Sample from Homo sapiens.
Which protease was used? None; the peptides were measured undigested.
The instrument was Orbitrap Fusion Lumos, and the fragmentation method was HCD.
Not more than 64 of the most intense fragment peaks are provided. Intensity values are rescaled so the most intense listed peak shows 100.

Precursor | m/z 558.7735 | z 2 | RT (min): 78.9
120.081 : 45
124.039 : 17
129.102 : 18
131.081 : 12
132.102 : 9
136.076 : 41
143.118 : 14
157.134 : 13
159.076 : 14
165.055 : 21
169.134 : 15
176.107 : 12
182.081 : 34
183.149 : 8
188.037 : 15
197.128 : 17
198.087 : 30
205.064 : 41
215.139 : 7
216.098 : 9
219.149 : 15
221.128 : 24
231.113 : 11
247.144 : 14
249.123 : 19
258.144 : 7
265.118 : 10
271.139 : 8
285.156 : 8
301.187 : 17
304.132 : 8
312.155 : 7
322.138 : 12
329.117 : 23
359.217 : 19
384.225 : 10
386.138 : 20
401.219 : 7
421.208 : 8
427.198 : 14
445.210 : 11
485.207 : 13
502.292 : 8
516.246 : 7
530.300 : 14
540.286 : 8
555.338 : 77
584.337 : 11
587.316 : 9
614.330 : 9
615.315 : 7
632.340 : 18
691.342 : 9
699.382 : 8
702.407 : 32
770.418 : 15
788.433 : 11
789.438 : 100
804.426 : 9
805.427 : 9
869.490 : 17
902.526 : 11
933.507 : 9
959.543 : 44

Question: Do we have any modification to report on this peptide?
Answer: Yep: oxidation on M9.

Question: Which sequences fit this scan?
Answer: FTLGNVVGM(+15.99)Y
Posterior probability: 99%

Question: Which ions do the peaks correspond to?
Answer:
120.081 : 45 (imm. F)
124.039 : 17 (none)
129.102 : 18 (none)
131.081 : 12 (none)
132.102 : 9 (none)
136.076 : 41 (imm. Y)
143.118 : 14 (none)
157.134 : 13 (none)
159.076 : 14 (none)
165.055 : 21 (none)
169.134 : 15 (none)
176.107 : 12 (none)
182.081 : 34 (y1)
183.149 : 8 (none)
188.037 : 15 (none)
197.128 : 17 (none)
198.087 : 30 (none)
205.064 : 41 (none)
215.139 : 7 (none)
216.098 : 9 (none)
219.149 : 15 (none)
221.128 : 24 (a2)
231.113 : 11 (b2-H2O)
247.144 : 14 (none)
249.123 : 19 (b2)
258.144 : 7 (none)
265.118 : 10 (y2-CH4SO)
271.139 : 8 (int GNV)
285.156 : 8 (int LGN)
301.187 : 17 (none)
304.132 : 8 (int VGM(+15.99))
312.155 : 7 (none)
322.138 : 12 (y3-CH4SO)
329.117 : 23 (y2)
359.217 : 19 (none)
384.225 : 10 (int LGNV)
386.138 : 20 (y3)
401.219 : 7 (b4-H2O)
421.208 : 8 (y4-CH4SO)
427.198 : 14 (none)
445.210 : 11 (none)
485.207 : 13 (y4)
502.292 : 8 (none)
516.246 : 7 (b5-NH3)
530.300 : 14 (none)
540.286 : 8 (none)
555.338 : 77 (none)
584.337 : 11 (none)
587.316 : 9 (none)
614.330 : 9 (b6-H2O)
615.315 : 7 (b6-NH3)
632.340 : 18 (b6)
691.342 : 9 (y7-CH4SO)
699.382 : 8 (none)
702.407 : 32 (none)
770.418 : 15 (b8-H2O)
788.433 : 11 (b8)
789.438 : 100 (none)
804.426 : 9 (y8-CH4SO)
805.427 : 9 (y8-CH4SO isotope)
869.490 : 17 (none)
902.526 : 11 (none)
933.507 : 9 (none)
959.543 : 44 (none)

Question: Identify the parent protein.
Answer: Short transmembrane mitochondrial protein 1 (STMP1, E0CX11), residues 8 to 17.

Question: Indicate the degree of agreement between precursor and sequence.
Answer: Referenced to the computed m/z of 558.7733, the error is +0.3 ppm.

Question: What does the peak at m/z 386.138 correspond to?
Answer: For m/z 386.138, the assignment is y3: the last 3 residues (GMY), charge 1+.